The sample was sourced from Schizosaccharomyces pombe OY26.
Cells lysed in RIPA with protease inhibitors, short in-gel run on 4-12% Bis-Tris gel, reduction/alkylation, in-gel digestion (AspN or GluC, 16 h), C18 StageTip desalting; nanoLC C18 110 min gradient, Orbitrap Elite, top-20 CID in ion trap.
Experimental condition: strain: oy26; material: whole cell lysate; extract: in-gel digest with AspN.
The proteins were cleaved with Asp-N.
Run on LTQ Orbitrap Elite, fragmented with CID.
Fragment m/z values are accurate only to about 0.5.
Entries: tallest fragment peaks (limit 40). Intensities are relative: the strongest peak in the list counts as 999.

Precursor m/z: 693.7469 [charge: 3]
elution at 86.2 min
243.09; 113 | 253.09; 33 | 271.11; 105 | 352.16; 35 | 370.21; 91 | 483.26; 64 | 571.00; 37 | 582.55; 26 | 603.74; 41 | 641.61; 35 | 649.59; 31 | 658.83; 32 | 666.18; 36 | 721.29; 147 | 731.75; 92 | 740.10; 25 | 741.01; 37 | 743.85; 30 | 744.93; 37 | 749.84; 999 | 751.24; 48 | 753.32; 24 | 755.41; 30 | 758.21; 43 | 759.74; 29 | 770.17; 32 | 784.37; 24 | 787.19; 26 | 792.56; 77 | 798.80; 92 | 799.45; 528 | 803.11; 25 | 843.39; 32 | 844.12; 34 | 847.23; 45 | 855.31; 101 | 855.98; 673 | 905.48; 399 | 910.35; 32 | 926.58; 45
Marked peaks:
926.58 y(8)
721.29 y(13)(2+)
749.84 y(14)(2+)
799.45 y(15)(2+)
855.98 y(16)(2+)
905.48 y(17)(2+)
271.11 b(2)
370.21 b(3)
483.26 b(4)
253.09 b(2)-H2O
352.16 b(3)-H2O
243.09 a(2)
Best match: [Acetyl]-DIVLVGGSTRIPKVQRLVS
Assignment confidence: doubtful
Not ruled out: none
Neutral mass: 2078.219 Da